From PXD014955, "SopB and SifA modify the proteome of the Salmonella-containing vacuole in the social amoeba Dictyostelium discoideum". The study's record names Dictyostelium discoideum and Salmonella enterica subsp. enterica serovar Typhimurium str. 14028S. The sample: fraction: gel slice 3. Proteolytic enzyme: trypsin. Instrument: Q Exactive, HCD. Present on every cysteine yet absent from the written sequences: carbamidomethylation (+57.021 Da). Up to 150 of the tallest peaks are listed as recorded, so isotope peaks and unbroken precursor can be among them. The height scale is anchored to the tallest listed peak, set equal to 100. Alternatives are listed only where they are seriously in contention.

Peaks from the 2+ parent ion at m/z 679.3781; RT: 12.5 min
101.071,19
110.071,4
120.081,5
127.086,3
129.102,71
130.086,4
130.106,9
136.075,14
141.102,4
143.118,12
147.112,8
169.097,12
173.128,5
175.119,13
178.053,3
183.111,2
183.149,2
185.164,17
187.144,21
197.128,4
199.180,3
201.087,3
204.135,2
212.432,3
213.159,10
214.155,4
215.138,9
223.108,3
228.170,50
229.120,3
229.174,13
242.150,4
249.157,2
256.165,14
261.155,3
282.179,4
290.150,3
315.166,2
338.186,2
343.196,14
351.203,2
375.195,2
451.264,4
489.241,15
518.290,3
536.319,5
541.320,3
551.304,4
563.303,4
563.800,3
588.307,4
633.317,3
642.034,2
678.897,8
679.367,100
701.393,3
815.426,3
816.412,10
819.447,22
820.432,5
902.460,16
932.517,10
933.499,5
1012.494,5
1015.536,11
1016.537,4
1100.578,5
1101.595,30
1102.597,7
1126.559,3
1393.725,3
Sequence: TLQISNLVNNNK
Chance of being right: 99%
Modifications: none; Calculated mass: 1356.7361 Da; Precursor mass error: +4.1 ppm; Explained intensity: 34%; Cleavages seen: 10 of 11; Species: Dictyostelium discoideum
Fragment annotation: y1-H2O (129.102) | a2 (187.144) | imm. Q (101.071) | y8 (902.460) | y4 (489.241) | b3 (343.196) | y9 (1015.536) | y1-H2O isotope (130.106) | b2 (215.138) | y1 (147.112) | y1-NH3 (130.086) | b2-H2O (197.128) | y10-H2O 2+ (563.303) | y9 isotope (1016.537) | y5 (588.307) | y2 (261.155) | y6 (701.393) | y10-H2O 2+ isotope (563.800) | y7 (815.426) | y3 (375.195) | y6 2+ (351.203) | internal ISN (315.166)